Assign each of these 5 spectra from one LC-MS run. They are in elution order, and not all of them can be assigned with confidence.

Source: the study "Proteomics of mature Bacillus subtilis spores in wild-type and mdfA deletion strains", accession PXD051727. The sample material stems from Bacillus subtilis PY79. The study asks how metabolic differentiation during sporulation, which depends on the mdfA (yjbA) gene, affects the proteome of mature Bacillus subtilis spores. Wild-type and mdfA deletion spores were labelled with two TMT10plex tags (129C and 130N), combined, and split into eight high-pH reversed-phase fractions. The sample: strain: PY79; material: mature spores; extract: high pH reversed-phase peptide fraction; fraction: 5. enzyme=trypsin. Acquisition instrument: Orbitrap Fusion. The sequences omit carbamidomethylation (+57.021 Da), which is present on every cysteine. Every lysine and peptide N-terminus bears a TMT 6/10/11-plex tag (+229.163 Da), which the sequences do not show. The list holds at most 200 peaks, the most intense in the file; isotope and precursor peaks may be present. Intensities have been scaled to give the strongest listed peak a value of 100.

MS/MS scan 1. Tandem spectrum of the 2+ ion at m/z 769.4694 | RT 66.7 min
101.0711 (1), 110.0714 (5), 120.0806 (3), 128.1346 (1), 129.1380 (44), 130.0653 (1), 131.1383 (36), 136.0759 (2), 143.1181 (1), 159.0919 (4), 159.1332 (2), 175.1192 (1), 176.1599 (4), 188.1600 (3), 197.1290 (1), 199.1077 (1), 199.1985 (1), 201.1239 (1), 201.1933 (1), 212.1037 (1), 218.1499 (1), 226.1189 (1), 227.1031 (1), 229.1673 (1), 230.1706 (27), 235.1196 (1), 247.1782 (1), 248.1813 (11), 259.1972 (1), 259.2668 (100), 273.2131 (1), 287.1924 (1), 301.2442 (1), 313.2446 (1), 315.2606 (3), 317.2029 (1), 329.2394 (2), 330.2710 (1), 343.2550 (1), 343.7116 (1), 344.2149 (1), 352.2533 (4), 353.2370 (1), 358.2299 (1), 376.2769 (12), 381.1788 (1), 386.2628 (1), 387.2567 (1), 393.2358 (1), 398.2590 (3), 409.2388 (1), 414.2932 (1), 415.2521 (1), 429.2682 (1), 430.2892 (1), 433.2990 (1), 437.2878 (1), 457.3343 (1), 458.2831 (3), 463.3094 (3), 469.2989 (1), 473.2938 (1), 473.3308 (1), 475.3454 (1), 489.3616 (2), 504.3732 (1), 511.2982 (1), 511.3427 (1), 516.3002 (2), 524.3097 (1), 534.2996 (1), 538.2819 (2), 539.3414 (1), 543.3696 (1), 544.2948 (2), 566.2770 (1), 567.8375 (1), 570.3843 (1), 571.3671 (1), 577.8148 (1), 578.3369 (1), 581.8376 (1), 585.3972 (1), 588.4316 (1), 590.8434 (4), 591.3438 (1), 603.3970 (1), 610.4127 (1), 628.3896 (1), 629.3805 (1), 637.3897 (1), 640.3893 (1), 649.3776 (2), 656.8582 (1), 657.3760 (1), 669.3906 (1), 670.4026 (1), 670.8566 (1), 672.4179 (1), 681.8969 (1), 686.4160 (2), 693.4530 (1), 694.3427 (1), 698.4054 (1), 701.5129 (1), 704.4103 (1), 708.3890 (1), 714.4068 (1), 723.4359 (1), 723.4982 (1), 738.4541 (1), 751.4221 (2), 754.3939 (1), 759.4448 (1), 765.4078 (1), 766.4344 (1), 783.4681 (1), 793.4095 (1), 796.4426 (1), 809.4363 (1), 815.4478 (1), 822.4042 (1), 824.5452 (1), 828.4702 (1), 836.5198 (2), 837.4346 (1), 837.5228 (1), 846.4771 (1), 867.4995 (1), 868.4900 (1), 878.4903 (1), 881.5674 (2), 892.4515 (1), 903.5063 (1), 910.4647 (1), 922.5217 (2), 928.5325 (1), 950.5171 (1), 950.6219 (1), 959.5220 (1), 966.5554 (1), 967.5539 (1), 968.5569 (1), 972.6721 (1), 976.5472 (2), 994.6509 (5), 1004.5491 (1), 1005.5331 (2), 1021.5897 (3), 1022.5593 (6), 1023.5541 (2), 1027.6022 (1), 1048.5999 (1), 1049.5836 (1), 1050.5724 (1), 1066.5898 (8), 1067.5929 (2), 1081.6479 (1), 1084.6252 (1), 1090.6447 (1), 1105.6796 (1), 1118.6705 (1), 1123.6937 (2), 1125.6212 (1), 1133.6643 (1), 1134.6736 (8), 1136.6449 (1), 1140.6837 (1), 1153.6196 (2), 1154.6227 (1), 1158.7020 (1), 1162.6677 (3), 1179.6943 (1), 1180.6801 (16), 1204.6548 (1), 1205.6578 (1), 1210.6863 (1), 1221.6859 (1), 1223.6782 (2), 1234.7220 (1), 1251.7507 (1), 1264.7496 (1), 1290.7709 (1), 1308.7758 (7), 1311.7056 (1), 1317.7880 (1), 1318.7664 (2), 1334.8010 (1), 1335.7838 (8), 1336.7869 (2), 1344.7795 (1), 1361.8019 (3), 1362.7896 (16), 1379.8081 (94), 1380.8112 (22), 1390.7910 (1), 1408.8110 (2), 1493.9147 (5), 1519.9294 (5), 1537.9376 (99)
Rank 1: no reliable match

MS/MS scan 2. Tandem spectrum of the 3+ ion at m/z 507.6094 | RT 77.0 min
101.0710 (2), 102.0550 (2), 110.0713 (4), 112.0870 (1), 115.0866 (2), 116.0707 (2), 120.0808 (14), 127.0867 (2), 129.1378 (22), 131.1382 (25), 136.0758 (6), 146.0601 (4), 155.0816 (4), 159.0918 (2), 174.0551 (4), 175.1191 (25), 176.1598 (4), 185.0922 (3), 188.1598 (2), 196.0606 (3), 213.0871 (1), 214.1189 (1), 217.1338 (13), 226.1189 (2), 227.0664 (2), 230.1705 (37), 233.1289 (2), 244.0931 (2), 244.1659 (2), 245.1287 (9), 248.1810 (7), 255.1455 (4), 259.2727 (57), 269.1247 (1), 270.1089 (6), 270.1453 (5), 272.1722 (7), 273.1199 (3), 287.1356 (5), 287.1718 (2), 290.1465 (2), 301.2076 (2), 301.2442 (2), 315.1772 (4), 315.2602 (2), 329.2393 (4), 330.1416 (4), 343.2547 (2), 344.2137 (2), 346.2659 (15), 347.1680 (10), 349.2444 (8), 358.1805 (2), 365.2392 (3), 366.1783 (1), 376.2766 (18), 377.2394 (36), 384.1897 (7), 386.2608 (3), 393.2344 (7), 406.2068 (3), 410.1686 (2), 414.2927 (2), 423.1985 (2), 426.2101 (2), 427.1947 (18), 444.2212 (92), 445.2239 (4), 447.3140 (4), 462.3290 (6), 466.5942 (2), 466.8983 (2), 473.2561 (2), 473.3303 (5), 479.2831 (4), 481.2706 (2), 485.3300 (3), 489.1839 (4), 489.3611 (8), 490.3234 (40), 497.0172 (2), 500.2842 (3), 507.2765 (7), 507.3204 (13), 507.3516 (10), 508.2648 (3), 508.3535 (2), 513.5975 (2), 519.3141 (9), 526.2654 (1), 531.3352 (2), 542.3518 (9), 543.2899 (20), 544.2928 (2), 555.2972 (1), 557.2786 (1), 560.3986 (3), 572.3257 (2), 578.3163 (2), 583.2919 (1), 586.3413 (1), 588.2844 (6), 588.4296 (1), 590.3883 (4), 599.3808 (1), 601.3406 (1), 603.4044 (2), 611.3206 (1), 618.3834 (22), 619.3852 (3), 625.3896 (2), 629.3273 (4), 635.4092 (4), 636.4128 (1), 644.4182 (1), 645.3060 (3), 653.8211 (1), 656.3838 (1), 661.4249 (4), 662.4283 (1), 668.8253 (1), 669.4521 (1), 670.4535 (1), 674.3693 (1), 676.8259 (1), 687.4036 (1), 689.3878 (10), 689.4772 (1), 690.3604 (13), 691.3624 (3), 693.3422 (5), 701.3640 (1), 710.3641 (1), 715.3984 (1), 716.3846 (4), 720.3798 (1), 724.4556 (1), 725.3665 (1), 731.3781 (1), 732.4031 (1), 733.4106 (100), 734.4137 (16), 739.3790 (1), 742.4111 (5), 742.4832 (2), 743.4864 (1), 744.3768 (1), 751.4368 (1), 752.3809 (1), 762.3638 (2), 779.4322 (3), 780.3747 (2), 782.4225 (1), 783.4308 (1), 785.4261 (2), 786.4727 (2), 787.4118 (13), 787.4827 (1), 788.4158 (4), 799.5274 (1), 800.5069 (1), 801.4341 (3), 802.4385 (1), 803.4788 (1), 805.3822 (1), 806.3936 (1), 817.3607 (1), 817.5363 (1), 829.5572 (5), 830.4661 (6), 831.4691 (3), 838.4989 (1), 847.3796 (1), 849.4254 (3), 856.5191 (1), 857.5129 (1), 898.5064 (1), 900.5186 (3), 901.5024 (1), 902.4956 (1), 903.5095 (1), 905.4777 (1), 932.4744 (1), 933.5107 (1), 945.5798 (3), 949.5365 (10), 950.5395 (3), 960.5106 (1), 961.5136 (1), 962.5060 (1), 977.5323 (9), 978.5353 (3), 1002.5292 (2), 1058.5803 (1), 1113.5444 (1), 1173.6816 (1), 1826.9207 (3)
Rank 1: FLQDPFVPGDR picked at isotope +1
How sure: 99%
Chemical formula: C68[13C]4H107N16[15N]O19
Peak assignments:
b4: 733.4106
y4: 444.2212
b2: 490.3234
intact tag: 230.1705
b1: 377.2394
reporter ion: 131.1382
y1: 175.1191
b3: 618.3834
reporter ion: 129.1378
y5: 543.2899
y4-NH3: 427.1947
b4 M+1: 734.4137
F immonium: 120.0808
internal PF-CO: 217.1338
y6: 690.3604
y7: 787.4118
y3: 347.1680
a6: 949.5365
internal PF: 245.1287
b6: 977.5323
a1: 349.2444
precursor(3+): 507.2765
b5: 830.4661
internal PGD: 270.1089
a2: 462.3290
b4-NH3: 716.3846
internal PG: 155.0816
y3-NH3: 330.1416
y7 M+1: 788.4158
y4 M+1: 445.2239
a3: 590.3883
b6 M+1: 978.5353
y6 M+1: 691.3624
a6 M+1: 950.5395
b3 M+1: 619.3852
internal DP-CO: 185.0922
b5 M+1: 831.4691
y2-NH3: 273.1199
Q immonium: 101.0710
internal QD: 244.0931
y5 M+1: 544.2928
internal PG-CO: 127.0867
y4-H2O: 426.2101
y2: 290.1465
y5-NH3: 526.2654
internal DP: 213.0871
R-NH3 immonium: 112.0870
b4-H2O: 715.3984
b6-NH3: 960.5106
b7-H2O: 1058.5803
b6-NH3 M+1: 961.5136

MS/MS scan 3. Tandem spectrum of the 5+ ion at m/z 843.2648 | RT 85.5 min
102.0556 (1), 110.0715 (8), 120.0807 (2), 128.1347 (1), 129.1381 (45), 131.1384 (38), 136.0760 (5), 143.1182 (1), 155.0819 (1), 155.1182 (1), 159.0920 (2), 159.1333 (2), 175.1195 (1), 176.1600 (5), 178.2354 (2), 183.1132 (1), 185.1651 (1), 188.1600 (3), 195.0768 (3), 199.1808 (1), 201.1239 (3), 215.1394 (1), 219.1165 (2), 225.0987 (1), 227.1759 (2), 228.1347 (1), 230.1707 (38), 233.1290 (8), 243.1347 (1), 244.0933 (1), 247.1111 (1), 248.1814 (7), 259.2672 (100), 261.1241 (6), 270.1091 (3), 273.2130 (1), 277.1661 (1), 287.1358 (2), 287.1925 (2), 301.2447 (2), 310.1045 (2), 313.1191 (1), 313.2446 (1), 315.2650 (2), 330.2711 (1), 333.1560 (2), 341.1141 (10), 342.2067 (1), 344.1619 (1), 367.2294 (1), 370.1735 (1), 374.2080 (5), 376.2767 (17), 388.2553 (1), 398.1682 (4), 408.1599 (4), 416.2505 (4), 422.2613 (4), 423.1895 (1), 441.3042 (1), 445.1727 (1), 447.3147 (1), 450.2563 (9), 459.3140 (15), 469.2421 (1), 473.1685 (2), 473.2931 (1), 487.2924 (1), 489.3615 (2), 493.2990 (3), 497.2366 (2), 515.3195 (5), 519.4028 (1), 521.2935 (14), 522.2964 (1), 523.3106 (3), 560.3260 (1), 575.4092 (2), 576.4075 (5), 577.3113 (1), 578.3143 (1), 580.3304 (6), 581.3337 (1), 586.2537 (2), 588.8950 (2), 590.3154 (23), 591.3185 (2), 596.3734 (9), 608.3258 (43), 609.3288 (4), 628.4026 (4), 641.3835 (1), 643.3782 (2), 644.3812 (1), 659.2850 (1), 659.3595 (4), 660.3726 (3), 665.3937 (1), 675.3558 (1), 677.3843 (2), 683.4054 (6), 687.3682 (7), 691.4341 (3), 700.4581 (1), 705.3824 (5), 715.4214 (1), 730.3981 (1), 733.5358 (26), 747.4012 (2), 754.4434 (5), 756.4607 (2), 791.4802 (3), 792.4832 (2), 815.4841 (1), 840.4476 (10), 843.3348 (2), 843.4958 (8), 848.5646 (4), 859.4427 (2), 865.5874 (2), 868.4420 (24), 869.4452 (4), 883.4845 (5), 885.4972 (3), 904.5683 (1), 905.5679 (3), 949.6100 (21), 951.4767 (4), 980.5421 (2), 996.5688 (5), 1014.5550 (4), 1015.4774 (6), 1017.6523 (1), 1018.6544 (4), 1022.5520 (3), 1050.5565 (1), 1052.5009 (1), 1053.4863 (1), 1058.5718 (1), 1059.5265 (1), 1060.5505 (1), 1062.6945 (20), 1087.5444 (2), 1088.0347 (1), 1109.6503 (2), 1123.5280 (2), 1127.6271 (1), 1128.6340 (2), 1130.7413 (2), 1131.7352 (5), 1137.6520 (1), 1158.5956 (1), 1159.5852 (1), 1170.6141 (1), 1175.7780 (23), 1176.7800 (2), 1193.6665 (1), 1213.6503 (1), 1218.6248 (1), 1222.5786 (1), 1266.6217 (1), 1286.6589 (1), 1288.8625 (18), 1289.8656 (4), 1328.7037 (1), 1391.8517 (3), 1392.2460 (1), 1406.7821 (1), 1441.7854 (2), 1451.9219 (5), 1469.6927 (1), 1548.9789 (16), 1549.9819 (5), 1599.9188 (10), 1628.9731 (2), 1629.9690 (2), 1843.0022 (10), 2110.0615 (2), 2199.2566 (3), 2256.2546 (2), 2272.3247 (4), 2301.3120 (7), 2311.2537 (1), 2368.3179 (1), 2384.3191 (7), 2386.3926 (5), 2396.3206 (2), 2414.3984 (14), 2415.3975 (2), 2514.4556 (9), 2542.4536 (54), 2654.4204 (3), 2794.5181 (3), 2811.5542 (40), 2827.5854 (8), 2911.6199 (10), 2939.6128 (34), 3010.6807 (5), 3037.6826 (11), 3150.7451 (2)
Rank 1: WVIQEEIKDAGDKTLQPGDQVILEASHM[+15.9949]K picked at isotope +1
How sure: 55%
Next best: WVIQEEIKDAGDKTLQPGDQ[+0.9840]VILEASHM[+15.9949]K (30%); WVIQEEIKDAGDKTLQ[+0.9840]PGDQVILEASHM[+15.9949]K (10%)
Peak assignments, taking the likeliest candidate:
b16: 2542.4536
reporter ion: 129.1381
b19: 2811.5542
reporter ion: 131.1384
intact tag: 230.1707
b20: 2939.6128
y1: 376.2767
y2-CH4SO: 459.3140
b15: 2414.3984
b12: 1843.0022
a20: 2911.6199
b9: 1599.9188
a16: 2514.4556
y3-CH4SO: 596.3734
H immonium: 110.0715
b14: 2301.3120
y4-CH4SO: 683.4054
y5-CH4SO: 754.4434
b2: 515.3195
y6-CH4SO: 883.4845
a15: 2386.3926
y7-CH4SO: 996.5688
y4(2+): 374.2080
b1: 416.2505
b3: 628.4026
internal QPGD: 398.1682
b6: 1014.5550
b19-NH3: 2794.5181
y3: 660.3726
internal PGD: 270.1091
y2: 523.3106
b5: 885.4972
y8-CH4SO: 1109.6503
internal PGDQV: 497.2366
b4: 756.4607
b15 M+1: 2415.3975
b7 M+1: 1128.6340
y4: 747.4012
W immonium: 159.0920
b20(3+): 980.5421
internal EIKD: 715.4214
y4-CH4SO(2+): 342.2067
reporter ion: 128.1347
internal KTLQ: 700.4581
a1: 388.2553
b7: 1127.6271
E immonium: 102.0556
internal DAG: 244.0933

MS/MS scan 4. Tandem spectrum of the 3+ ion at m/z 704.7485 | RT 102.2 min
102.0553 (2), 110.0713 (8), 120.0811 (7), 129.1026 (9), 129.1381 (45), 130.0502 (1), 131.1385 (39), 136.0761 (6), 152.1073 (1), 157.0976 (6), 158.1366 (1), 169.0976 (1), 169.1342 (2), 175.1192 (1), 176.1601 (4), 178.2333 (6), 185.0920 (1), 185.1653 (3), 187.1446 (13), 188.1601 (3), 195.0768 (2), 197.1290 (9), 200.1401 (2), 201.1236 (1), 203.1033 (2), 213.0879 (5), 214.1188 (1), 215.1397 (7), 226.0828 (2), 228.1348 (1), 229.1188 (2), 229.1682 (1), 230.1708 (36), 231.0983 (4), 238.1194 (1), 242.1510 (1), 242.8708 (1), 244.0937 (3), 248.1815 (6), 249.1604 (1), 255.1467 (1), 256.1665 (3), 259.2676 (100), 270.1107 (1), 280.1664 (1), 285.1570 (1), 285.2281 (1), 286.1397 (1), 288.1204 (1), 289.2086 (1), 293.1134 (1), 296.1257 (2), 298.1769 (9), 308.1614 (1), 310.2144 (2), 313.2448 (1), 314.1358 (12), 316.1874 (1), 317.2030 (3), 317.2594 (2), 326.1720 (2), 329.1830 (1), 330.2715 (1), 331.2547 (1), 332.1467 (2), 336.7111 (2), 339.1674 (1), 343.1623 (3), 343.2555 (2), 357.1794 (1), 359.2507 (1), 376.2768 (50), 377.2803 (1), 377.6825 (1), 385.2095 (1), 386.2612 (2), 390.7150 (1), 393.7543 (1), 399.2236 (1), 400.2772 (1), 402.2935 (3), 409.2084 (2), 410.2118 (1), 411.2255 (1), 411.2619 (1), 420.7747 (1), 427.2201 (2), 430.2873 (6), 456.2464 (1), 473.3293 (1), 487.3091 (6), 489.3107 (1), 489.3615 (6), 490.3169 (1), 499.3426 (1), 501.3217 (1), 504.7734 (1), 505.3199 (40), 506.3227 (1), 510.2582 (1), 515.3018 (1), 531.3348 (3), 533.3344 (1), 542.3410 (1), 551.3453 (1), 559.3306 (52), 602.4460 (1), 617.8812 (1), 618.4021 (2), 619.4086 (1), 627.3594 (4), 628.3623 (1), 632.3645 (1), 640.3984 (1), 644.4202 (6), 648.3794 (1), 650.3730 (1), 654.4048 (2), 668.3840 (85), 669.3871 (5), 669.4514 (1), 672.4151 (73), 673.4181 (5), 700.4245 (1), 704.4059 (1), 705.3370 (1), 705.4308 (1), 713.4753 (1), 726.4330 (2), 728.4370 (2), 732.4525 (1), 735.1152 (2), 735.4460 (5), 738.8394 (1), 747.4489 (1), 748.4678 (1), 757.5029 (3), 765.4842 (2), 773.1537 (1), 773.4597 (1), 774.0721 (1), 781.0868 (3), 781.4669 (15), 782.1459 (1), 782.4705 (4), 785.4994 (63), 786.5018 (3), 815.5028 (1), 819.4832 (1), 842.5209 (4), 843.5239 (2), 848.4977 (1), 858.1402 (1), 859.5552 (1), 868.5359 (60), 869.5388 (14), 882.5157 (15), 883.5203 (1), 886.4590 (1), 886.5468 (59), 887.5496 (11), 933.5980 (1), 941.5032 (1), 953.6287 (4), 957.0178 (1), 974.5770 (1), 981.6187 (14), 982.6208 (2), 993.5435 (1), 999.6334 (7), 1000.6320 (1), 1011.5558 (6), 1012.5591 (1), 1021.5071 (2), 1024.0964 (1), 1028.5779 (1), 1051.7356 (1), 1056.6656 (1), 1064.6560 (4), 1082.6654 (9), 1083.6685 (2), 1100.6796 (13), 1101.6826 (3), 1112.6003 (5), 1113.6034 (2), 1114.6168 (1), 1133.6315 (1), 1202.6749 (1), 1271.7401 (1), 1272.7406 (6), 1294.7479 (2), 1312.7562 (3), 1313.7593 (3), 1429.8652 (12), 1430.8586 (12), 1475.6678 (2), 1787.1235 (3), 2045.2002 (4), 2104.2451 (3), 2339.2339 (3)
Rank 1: SIEILTLTETIYEK picked at isotope +1
How sure: 99%
Chemical formula: C91[13C]8H165N17[15N]2O30
Peak assignments:
y3: 668.3840
b4: 672.4151
b5: 785.4994
b6-H2O: 868.5359
b6: 886.5468
b3: 559.3306
y1: 376.2768
reporter ion: 129.1381
y2: 505.3199
reporter ion: 131.1385
intact tag: 230.1708
y5: 882.5157
y4: 781.4669
b6-H2O M+1: 869.5388
b7-H2O: 981.6187
internal LT-CO: 187.1446
b8: 1100.6796
internal TET-H2O: 314.1358
b6 M+1: 887.5496
internal LT-H2O: 197.1290
b8-H2O: 1082.6654
internal TLT-H2O: 298.1769
internal LT: 215.1397
b7: 999.6334
a4: 644.4202
y6: 1011.5558
y2-H2O: 487.3091
Y immonium: 136.0761
b2: 430.2873
internal TE-H2O: 213.0879
y3 M+1: 669.3871
y7: 1112.6003
b4 M+1: 673.4181
internal TE: 231.0983
y4 M+1: 782.4705
b1: 317.2030
a5: 757.5029
a3: 531.3348
b5 M+1: 786.5018
b10-H2O M+1: 1313.7593
b8 M+1: 1101.6826
b10-H2O: 1312.7562
a2: 402.2935
internal TE-CO: 203.1033
E immonium: 102.0553
internal TET: 332.1467
b7-H2O M+1: 982.6208
b4-H2O: 654.4048
b8-H2O M+1: 1083.6685
y7 M+1: 1113.6034
internal TLT: 316.1874
y6-H2O: 993.5435
y2 M+1: 506.3227
internal YE: 293.1134
a1: 289.2086
y6 M+1: 1012.5591
y1 M+1: 377.2803
y3-H2O: 650.3730
y1-NH3: 359.2507
y5 M+1: 883.5203
b7 M+1: 1000.6320

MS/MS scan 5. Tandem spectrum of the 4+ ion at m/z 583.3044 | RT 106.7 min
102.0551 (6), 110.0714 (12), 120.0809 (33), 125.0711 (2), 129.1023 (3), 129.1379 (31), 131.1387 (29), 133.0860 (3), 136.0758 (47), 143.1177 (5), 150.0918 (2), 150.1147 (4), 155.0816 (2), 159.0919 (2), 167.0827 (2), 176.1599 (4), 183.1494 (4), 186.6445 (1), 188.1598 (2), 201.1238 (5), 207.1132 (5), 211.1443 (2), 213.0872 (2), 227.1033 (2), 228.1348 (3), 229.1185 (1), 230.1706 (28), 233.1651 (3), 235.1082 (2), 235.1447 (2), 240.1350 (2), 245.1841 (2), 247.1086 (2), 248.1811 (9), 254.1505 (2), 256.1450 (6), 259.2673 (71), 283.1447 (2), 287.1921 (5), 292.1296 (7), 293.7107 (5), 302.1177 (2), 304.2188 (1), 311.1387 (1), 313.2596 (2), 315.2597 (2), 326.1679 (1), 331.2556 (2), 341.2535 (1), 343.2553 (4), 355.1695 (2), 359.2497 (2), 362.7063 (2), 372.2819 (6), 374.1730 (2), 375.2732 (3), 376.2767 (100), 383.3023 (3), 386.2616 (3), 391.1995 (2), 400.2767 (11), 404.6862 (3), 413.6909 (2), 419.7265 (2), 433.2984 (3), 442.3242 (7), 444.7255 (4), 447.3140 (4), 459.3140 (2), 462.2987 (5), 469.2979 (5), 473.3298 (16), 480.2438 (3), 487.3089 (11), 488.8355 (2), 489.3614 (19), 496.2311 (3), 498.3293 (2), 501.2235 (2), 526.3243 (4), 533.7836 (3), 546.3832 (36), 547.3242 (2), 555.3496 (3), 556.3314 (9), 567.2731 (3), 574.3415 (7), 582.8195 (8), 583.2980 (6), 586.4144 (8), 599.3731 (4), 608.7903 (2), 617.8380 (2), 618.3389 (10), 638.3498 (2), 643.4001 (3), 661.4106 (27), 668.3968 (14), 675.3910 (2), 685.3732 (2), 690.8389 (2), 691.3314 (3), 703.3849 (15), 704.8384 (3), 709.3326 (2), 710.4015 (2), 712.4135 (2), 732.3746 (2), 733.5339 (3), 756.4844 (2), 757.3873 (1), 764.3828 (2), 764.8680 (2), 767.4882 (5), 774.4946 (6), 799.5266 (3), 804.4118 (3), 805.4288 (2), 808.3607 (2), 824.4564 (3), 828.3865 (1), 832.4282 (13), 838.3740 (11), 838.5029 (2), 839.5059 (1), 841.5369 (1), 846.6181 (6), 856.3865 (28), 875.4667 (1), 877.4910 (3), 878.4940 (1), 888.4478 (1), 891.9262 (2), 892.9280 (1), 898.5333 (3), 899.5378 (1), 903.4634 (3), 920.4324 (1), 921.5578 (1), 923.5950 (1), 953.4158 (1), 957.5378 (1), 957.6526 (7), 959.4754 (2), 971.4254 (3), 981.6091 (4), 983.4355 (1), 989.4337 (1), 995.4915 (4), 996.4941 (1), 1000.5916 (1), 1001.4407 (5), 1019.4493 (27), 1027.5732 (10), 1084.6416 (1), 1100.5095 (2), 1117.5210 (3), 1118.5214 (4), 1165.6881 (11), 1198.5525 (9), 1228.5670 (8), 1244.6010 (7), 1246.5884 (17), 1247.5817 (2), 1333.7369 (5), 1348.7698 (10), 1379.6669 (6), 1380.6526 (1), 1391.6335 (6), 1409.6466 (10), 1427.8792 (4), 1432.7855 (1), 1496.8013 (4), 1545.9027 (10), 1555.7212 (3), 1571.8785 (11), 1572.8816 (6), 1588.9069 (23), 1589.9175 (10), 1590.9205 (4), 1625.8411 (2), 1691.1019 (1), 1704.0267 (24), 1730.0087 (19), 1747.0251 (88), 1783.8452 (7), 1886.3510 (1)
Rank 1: GISSEEYVQYFLDGLK plus an aluminium ion in place of three protons (+23.958 Da), site not determined
How sure: 90%
Peak assignments:
y1: 376.2767
Y immonium: 136.0758
y3: 546.3832
F immonium: 120.0809
reporter ion: 129.1379
reporter ion: 131.1387
intact tag: 230.1706
b6: 856.3865
y4: 661.4106
b7: 1019.4493
y2: 489.3614
b9: 1246.5884
b5: 703.3849
b6-H2O: 838.3740
b3: 487.3089
b2: 400.2767
b10: 1409.6466
b4-H2O: 556.3314
b9-H2O: 1228.5670
b4: 574.3415
internal QY: 292.1296
b10-H2O: 1391.6335
y5: 774.4946
E immonium: 102.0551
a2: 372.2819
b7-H2O: 1001.4407
internal IS: 201.1238
b3-H2O: 469.2979
b1: 287.1921
b8: 1118.5214
y4-H2O: 643.4001
internal VQ: 228.1348
b8-H2O: 1100.5095
y5-H2O: 756.4844
internal YVQ: 391.1995
internal YF-CO: 283.1447
a3: 459.3140
y1-NH3: 359.2497
a5: 675.3910
y2(2+): 245.1841
b5-H2O: 685.3732
b9 M+1: 1247.5817
internal LD: 229.1185
internal YF: 311.1387
a6: 828.3865
y6: 921.5578